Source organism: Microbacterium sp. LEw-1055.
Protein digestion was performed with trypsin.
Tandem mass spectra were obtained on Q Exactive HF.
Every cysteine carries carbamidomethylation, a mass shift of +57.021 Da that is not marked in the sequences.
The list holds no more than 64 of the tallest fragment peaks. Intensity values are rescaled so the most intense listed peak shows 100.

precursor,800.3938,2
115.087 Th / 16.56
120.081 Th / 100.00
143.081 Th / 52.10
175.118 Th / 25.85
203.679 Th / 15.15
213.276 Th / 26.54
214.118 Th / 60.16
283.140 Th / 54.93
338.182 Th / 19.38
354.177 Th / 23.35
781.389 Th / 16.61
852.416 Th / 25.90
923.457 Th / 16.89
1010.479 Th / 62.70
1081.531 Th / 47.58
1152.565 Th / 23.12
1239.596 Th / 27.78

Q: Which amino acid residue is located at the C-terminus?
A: Arginine, symbol R.

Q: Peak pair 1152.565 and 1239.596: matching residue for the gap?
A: Here the gap is 87.031, a match for serine (S) with its residue mass of 87.032.

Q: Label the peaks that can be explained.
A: {"y1+ +R": 175.118, "y2+ +Y": 338.182, "y6+": 781.389, "y7+ +A": 852.416, "y8+ +A": 923.457, "y10+ +AS": 1081.531, "y11+ +A": 1152.565, "y12+ +S": 1239.596, "b2+ +AA": 143.081, "b3+ +A": 214.118, "a2+": 115.087, "imm. F": 120.081}

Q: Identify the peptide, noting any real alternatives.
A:
1. AAAFSAASAASVQEYR: 0.99

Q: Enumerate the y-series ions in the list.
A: y1, y2, y6, y7, y8, y10, y11 and y12.

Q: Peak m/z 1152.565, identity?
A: At m/z 1152.565: y11+, corresponding to the last 11 residues (AASAASVQEYR), charge 1+.

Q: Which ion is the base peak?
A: m/z: 120.081 | Ion: imm. F | Description: the immonium ion of phenylalanine